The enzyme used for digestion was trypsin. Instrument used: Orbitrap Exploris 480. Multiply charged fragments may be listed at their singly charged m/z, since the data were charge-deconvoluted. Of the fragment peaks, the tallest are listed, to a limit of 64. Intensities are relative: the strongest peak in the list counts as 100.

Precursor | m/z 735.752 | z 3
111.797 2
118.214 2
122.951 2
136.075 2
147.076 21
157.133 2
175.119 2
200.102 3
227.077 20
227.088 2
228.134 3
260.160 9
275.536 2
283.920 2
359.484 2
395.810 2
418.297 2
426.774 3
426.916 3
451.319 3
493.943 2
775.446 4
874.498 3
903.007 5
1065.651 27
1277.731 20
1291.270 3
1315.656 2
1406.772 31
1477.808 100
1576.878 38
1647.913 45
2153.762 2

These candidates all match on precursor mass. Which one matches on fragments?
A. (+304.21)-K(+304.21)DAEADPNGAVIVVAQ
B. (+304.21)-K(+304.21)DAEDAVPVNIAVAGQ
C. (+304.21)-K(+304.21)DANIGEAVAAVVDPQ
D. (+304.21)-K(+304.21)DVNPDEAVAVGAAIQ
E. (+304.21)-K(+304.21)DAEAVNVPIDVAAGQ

Choose D, (+304.21)-K(+304.21)DVNPDEAVAVGAAIQ.

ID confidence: confident
Interpreted peaks:
147.076,y1
200.102,int(GAA)
228.134,int(AVG)
260.160,y2
426.774,b2++
1065.651,b4
1277.731,b6
1406.772,b7
1477.808,b8
1576.878,b9
1647.913,b10